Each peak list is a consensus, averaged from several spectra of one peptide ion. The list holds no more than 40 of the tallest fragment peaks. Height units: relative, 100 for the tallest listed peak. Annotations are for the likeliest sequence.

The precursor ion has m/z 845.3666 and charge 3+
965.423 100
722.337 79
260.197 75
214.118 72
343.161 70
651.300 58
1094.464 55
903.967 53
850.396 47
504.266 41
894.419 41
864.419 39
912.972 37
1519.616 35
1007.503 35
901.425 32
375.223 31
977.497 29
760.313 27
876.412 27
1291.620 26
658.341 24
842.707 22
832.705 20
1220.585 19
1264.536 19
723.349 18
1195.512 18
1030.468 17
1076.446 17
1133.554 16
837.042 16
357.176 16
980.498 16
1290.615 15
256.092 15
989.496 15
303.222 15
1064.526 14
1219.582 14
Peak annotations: 965.423 = y8+, 722.337 = y6+, 260.197 = y2+, 214.118 = b2+, 343.161 = b3+, 651.300 = y5+, 1094.464 = y9+, 850.396 = y7+, 504.266 = y4+, 901.425 = y8-CH4SO+, 375.223 = y3+, 658.341 = y6-CH4SO+, 1264.536 = y11-H2O+, 723.349 = y6+ M+1, 1195.512 = y10+, 1030.468 = y9-CH4SO+, 1076.446 = y9-H2O+, 357.176 = int NEL
Best hit: VNELS(+79.97)KDIGSESTEDQAM(+15.99)EDIK
ID confidence: low
Other contenders: VNELSKDIGS(+79.97)ESTEDQAM(+15.99)EDIK - very low; VNELSKDIGSES(+79.97)TEDQAM(+15.99)EDIK - very low

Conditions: The sample was taken from Escherichia coli. Which fragmentation method? HCD.